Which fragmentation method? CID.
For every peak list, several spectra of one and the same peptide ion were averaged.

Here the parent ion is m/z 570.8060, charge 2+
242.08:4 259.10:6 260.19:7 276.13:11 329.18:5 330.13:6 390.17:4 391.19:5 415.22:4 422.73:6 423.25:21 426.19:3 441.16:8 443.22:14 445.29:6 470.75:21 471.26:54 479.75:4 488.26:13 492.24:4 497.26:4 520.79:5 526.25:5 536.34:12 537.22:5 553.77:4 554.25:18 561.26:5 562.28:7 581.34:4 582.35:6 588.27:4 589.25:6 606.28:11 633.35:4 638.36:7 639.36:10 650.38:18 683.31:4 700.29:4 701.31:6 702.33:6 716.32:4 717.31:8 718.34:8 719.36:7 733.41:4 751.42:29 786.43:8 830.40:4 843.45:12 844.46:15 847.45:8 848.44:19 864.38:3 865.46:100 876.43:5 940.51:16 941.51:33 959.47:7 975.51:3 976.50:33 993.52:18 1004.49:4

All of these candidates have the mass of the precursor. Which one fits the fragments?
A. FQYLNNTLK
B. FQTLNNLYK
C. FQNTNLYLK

C - FQNTNLYLK.

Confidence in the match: high, 99%
Labelled peaks: 260.19 (y2) | 423.25 (y3) | 536.34 (y4) | 650.38 (y5) | 751.42 (y6) | 865.46 (y7) | 993.52 (y8) | 497.26 (y8++) | 276.13 (b2) | 390.17 (b3) | 718.34 (b6) | 633.35 (y5-NH3) | 733.41 (y6-H2O) | 847.45 (y7-H2O) | 848.44 (y7-NH3) | 975.51 (y8-H2O) | 488.26 (y8-H2O++) | 259.10 (b2-NH3) | 701.31 (b6-NH3) | 864.38 (b7-NH3) | 562.28 (p-NH3++) | 329.18 (int(TNL)) | 330.13 (int(NTN)) | 391.19 (int(NLY)) | 443.22 (int(NTNL)) | 492.24 (int(TNLY))